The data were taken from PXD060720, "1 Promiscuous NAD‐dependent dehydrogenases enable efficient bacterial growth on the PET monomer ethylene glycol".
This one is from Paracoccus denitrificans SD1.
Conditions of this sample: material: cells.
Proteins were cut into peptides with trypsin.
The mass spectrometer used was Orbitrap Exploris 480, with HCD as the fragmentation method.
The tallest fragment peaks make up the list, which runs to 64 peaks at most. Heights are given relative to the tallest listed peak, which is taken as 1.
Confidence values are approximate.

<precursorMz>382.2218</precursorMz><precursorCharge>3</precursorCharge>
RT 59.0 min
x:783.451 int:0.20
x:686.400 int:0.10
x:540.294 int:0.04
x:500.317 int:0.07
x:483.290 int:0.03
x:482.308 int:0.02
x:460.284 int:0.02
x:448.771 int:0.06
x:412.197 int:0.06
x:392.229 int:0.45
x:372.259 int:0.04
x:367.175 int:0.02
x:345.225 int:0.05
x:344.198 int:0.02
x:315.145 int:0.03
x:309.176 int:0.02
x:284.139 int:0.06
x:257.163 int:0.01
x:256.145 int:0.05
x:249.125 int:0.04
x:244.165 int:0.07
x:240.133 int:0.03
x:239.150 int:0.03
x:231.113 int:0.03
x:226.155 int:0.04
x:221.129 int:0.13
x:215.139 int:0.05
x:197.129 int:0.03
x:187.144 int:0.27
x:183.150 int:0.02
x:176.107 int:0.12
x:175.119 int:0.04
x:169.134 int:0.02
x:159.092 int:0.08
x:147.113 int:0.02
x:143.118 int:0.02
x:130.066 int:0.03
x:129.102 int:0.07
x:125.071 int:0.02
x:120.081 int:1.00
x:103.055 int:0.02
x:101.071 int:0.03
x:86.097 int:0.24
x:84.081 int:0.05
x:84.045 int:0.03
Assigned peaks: 84.045 [imm(Q-NH3)]; 84.081 [imm(K-NH3)]; 86.097 [imm(L/I)]; 101.071 [imm(Q)]; 120.081 [imm(F)]; 129.102 [y1-H2O]; 147.113 [y1]; 159.092 [imm(W)]; 187.144 [int. TL-CO]; 197.129 [int. TL-H2O]; 215.139 [int. TL]; 221.129 [a2]; 226.155 [y2-H2O]; 231.113 [b2-H2O]; 244.165 [y2]; 249.125 [b2]; 256.145 [int. PW-CO]; 284.139 [int. PW]; 315.145 [int. WQ]; 344.198 [b3-H2O]; 372.259 [y3]; 392.229 [y6 2+]; 412.197 [int. PWQ]; 448.771 [y7 2+]; 482.308 [y4-H2O]; 483.290 [y4-NH3]; 500.317 [y4]; 540.294 [int. PWQK]; 686.400 [y5]; 783.451 [y6]
Possible sequences:
1. FTLPWQKPK (confidence 0.99)
Modifications: none; Molecular formula: C57H85N13O12; Calculated mass: 1143.6441 Da; Share of listed intensity explained: 88%; From protein: Efflux transporter, RND family, MFP subunit (Pden_2654, A1B5E7); Location: 23-31; Organism: Paracoccus denitrificans; Precursor neutral mass: 1143.644 Da; Peptide ends: one end was not made by the enzyme; Residues whose order the peaks leave open: F1-T2